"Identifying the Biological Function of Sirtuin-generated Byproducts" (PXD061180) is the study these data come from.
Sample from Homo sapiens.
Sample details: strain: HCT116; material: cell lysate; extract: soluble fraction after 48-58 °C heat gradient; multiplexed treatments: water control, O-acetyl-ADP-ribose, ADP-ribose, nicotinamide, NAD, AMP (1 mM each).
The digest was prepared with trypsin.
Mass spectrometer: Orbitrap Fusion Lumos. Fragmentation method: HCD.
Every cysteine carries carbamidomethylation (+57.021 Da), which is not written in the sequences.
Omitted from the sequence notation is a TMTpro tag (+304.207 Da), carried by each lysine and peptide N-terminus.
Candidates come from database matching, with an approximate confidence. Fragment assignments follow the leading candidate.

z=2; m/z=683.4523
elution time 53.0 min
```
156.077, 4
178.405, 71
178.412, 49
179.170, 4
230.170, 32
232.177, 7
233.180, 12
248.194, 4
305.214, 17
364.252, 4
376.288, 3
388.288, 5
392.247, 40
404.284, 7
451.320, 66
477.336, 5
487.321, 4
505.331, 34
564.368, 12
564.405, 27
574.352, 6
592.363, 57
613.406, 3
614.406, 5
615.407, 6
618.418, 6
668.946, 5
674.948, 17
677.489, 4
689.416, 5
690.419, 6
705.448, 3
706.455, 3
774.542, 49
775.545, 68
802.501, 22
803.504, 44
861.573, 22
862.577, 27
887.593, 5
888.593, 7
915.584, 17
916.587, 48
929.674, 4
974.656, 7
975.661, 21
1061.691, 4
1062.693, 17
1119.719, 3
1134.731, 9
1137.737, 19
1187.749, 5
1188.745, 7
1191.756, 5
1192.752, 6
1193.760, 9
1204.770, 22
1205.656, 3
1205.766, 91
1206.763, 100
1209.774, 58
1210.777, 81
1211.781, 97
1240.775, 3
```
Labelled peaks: 451.320 y1 | 564.405 y2 | 677.489 y3 | 774.542 y4 | 861.573 y5 | 974.656 y6 | 392.247 b1 | 505.331 b2 | 592.363 b3 | 689.416 b4 | 802.501 b5 | 915.584 b6 | 487.321 b2-H2O | 574.352 b3-H2O | 364.252 a1 | 477.336 a2 | 564.368 a3 | 887.593 a6 | 305.214 intact tag
Candidates:
#1 SLSPLIK, confident, 99%
Bond coverage: 6 of 6
Source protein: HAUS augmin-like complex subunit 6 (HAUS6, Q7Z4H7)
Residues: 906-912
Precursor neutral mass: 1364.890 Da
Stretches of unproven order: none